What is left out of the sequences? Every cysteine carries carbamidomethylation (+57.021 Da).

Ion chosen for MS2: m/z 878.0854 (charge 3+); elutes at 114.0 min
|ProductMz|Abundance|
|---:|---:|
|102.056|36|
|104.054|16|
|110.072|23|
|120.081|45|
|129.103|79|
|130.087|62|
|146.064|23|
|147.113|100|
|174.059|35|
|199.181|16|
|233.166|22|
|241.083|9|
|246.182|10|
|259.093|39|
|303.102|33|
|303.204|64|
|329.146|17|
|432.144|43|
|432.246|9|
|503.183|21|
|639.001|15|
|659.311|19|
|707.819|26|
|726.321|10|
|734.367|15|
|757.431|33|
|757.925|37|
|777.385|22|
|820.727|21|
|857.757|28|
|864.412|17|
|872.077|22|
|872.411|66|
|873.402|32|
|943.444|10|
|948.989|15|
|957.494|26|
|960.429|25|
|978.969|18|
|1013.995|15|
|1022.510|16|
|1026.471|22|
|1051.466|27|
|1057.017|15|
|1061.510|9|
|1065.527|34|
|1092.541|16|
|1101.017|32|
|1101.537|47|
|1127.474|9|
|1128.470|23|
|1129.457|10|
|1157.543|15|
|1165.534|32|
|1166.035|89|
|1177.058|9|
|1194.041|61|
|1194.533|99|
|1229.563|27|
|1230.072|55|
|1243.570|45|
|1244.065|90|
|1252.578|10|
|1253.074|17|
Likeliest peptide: [Acetyl]-MEEASEGGGNDRVRNLQSEVEGVK
ID confidence: confident
Mods: acetylation on the N-terminus; Precursor mass error: +5.7 ppm; Matched intensity: 61%; Cleavages seen: 11 of 23; Protein: Vesicle-associated membrane protein 8 (VAMP8, Q9BV40); Order not fixed by the main ion series: S5-E6, G7-D11, R12-E19
Identified fragments: E immonium 102.056, M immonium 104.054, y1-H2O 129.103, y1-NH3 130.087, a1 146.064, y1 147.113, b1 174.059, internal EE-H2O 241.083, y2 246.182, internal EE 259.093, b2 303.102, y3 303.204, b3 432.144, y4 432.246, b4 503.183, y21 3+ 734.367, y13 2+ 757.431, y22 3+ 777.385, parent-H2O 3+ 872.077, parent-NH3 3+ 872.411, y18-NH3 2+ 948.989, y18 2+ 957.494, b19 2+ 1051.466, y20-NH3 2+ 1057.017, y20 2+ 1065.527, y21-NH3 2+ 1092.541, b21 2+ 1165.534, b22 2+ 1194.041, b22 2+ isotope 1194.533, b23 2+ 1243.570, b23 2+ isotope 1244.065

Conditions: Sample origin: Homo sapiens. Experimental condition: method: Q Exactive, LC-MS/MS. Protease for the digest: trypsin. Fragment ions were generated by HCD.